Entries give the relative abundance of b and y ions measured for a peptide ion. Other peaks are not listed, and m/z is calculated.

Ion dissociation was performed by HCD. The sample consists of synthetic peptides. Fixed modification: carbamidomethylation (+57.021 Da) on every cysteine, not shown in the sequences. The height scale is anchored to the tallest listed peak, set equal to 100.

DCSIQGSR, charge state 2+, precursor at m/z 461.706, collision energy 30
175.119 , 22 y1 | 276.065 , 26 b2 | 319.172 , 21 y3 | 363.097 , 8 b3 | 447.231 , 43 y4 |
560.315 , 24 y5 | 647.347 , 100 y6

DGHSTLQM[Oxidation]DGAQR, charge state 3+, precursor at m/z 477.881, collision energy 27
173.056 , 1 b2 | 175.119 , 13 y1 | 216.122 , 1 y4 2+ | 273.635 , 1 y5 2+ | 303.178 , 17 y2 |
306.143 , 9 b6 2+ | 310.115 , 12 b3 | 347.153 , 17 y6 2+ | 370.172 , 22 b7 2+ | 374.215 , 17 y3 |
397.147 , 7 b4 | 411.182 , 8 y7 2+ | 431.236 , 77 y4 | 443.690 , 11 b8 2+ | 498.194 , 29 b5 |
501.203 , 1 b9 2+ | 546.263 , 100 y5 | 611.278 , 47 b6 | 630.294 , 6 y11 2+ | 693.298 , 54 y6 |
739.337 , 34 b7 | 821.357 , 5 y7 | 886.372 , 1 b8

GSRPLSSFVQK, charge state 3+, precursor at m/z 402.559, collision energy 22
145.061 , 7 b2 | 147.113 , 20 y1 | 151.085 , 1 b3 2+ | 187.624 , 5 y3 2+ | 199.611 , 3 b4 2+ |
256.153 , 22 b5 2+ | 261.158 , 24 y4 2+ | 275.171 , 29 y2 | 299.669 , 55 b6 2+ | 301.162 , 27 b3 |
304.674 , 22 y5 2+ | 343.185 , 14 b7 2+ | 348.190 , 11 y6 2+ | 374.240 , 100 y3 | 398.215 , 7 b4 |
416.719 , 8 b8 2+ | 453.258 , 4 y8 2+ | 466.253 , 4 b9 2+ | 511.299 , 84 b5 | 521.308 , 86 y4 |
530.283 , 4 b10 2+ | 531.309 , 24 y9 2+ | 574.825 , 11 y10 2+ | 598.331 , 45 b6 | 608.340 , 92 y5 |
685.363 , 36 b7 | 695.372 , 58 y6 | 808.456 , 2 y7 | 832.431 , 12 b8 | 931.500 , 2 b9

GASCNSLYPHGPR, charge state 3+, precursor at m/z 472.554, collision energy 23
129.066 , 21 b2 | 175.119 , 5 y1 | 216.098 , 8 b3 | 233.630 , 3 y4 2+ | 272.172 , 2 y2 |
282.156 , 20 y5 2+ | 329.193 , 8 y3 | 363.688 , 21 y6 2+ | 420.230 , 8 y7 2+ | 463.746 , 31 y8 2+ |
466.252 , 13 y4 | 520.767 , 52 y9 2+ | 563.305 , 38 y5 | 600.783 , 38 y10 2+ | 644.299 , 100 y11 2+ |
690.288 , 2 b7 | 726.368 , 14 y6 | 839.452 , 2 y7 | 926.484 , 2 y8

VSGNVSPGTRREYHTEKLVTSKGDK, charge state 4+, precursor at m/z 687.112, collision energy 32
147.113 , 15 y1 | 187.108 , 15 b2 | 244.129 , 1 b3 | 262.140 , 2 y2 | 319.161 , 8 y3 |
358.172 , 2 b4 | 367.706 , 2 y7 2+ | 424.248 , 3 y8 2+ | 447.256 , 2 y4 | 488.295 , 2 y9 2+ |
534.288 , 4 y5 | 633.654 , 5 b17 3+ | 635.336 , 15 y6 | 671.348 , 17 b18 3+ | 683.368 , 10 y17 3+ |
704.371 , 6 b19 3+ | 734.404 , 18 y7 | 763.736 , 7 y20 3+ | 796.759 , 6 y21 3+ | 799.394 , 3 b9 |
834.773 , 13 y22 3+ | 847.488 , 7 y8 | 853.781 , 61 y23 3+ | 867.112 , 9 b24 3+ | 882.791 , 100 y24 3+ |
885.930 , 8 b16 2+ | 949.977 , 9 b17 2+ | 1006.519 , 6 b18 2+

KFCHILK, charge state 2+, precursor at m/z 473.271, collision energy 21
147.113 , 100 y1 | 260.197 , 39 y2 | 276.171 , 14 b2 | 343.676 , 12 b5 2+ | 400.218 , 26 b6 2+ |
409.223 , 12 y6 2+ | 573.260 , 13 b4 | 670.370 , 23 y5 | 686.344 , 41 b5 | 799.428 , 81 b6 |
817.439 , 76 y6

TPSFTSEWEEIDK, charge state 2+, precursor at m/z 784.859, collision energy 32
147.113 , 25 y1 | 199.108 , 67 b2 | 262.140 , 58 y2 | 286.140 , 25 b3 | 375.224 , 29 y3 |
433.208 , 21 b4 | 504.266 , 36 y4 | 534.256 , 10 b5 | 621.288 , 2 b6 | 633.309 , 28 y5 |
642.293 , 2 y10 2+ | 734.336 , 55 y12 2+ | 750.330 , 8 b7 | 819.388 , 47 y6 | 936.410 , 6 b8 |
948.431 , 23 y7 | 1035.463 , 73 y8 | 1065.452 , 8 b9 | 1136.511 , 100 y9 | 1194.495 , 8 b10 |
1283.579 , 50 y10 | 1370.611 , 81 y11 | 1467.664 , 5 y12

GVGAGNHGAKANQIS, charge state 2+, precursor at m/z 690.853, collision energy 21
347.193 , 3 y3 | 461.235 , 2 y4 | 548.778 , 4 y11 2+ | 581.789 , 24 b13 2+ | 584.297 , 2 y12 2+ |
593.279 , 6 b7 | 612.808 , 17 y13 2+ | 638.331 , 100 b14 2+ | 660.367 , 3 y6 | 721.338 , 5 b9 |
788.426 , 7 y8 | 849.433 , 2 b10 | 920.470 , 3 b11 | 925.485 , 4 y9 | 1034.513 , 3 b12

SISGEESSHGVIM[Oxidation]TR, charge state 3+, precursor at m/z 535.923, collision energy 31
175.119 , 1 y1 | 201.123 , 13 b2 | 288.155 , 1 b3 | 415.221 , 3 y7 2+ | 423.202 , 1 y3 |
458.737 , 1 y8 2+ | 502.253 , 5 y9 2+ | 566.774 , 6 y10 2+ | 631.296 , 4 y11 2+ | 635.354 , 1 y5 |
659.806 , 12 y12 2+ | 692.376 , 8 y6 | 703.322 , 100 y13 2+ | 759.865 , 1 y14 2+ | 829.435 , 5 y7 |
916.467 , 1 y8 | 1003.499 , 2 y9

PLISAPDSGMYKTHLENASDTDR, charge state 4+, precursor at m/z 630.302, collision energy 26
175.119 , 8 y1 | 211.144 , 76 b2 | 324.228 , 17 b3 | 389.670 , 1 y7 2+ | 391.194 , 11 y3 |
411.260 , 4 b4 | 482.297 , 11 b5 | 500.250 , 3 b14 3+ | 506.221 , 6 y4 | 510.733 , 3 y9 2+ |
517.246 , 3 y13 3+ | 537.945 , 3 b15 3+ | 560.926 , 3 y14 3+ | 579.263 , 3 y10 2+ | 579.934 , 4 y15 3+ |
580.959 , 11 b16 3+ | 593.253 , 22 y5 | 608.944 , 25 y16 3+ | 618.973 , 7 b17 3+ | 642.652 , 5 b18 3+ |
647.287 , 2 y17 3+ | 664.290 , 11 y6 | 679.637 , 100 y18 3+ | 693.834 , 7 y12 2+ | 694.377 , 9 b7 |
703.316 , 35 y19 3+ | 710.005 , 2 b20 3+ | 732.327 , 52 y20 3+ | 749.872 , 9 b14 2+ | 770.022 , 87 y21 3+ |
775.366 , 21 y13 2+ | 778.333 , 22 y7 | 782.030 , 2 b22 3+ | 806.414 , 2 b15 2+ | 807.717 , 16 y22 3+ |
838.430 , 6 b9 | 840.886 , 5 y14 2+ | 869.397 , 11 y15 2+ | 870.935 , 2 b16 2+ | 907.375 , 12 y8 |
912.913 , 14 y16 2+ | 969.471 , 2 b10 | 970.426 , 10 y17 2+ | 1018.953 , 33 y18 2+ | 1020.459 , 13 y9 |
1054.471 , 6 y19 2+ | 1097.987 , 12 y20 2+ | 1157.518 , 1 y10 | 1258.566 , 1 y11